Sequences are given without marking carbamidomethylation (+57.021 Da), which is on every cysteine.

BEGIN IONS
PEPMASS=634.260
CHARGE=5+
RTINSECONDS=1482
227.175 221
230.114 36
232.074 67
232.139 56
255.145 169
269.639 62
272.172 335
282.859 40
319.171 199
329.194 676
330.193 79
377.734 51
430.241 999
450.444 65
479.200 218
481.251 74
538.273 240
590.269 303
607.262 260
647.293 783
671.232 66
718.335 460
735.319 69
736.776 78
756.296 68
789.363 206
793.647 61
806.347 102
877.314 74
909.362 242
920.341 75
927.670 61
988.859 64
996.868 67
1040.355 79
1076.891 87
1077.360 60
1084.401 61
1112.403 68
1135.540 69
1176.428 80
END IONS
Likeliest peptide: [Carbamyl]-QCSGRCRGKSPSDCCHNQCAAGCTGPR
Est. probability: 0.90
Modifications: carbamylation on the N-terminus | Molecular formula: C116H191N49O44S6 | Share of listed intensity explained: 58% | Source protein: Epidermal growth factor receptor (EGFR, P00533) | Location: 218-244 | Observed mass: 3166.264 Da
Annotated peaks: int. CA 232.07, y2-NH3+ 255.15, y2+ 272.17, y3+ 329.19, y4+ 430.24, y5+ 590.27, y6+ 647.29, y7+ 718.34, y8+ 789.36, b19+++ 793.65, b15++ 920.34

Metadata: In terms of species, the sample is from Homo sapiens. Sample details: material: cells; genotype: EGFR S1039A; extract: EGFR immunoprecipitate; method: AP-MS, Q Exactive. MS2 fragmentation method: HCD.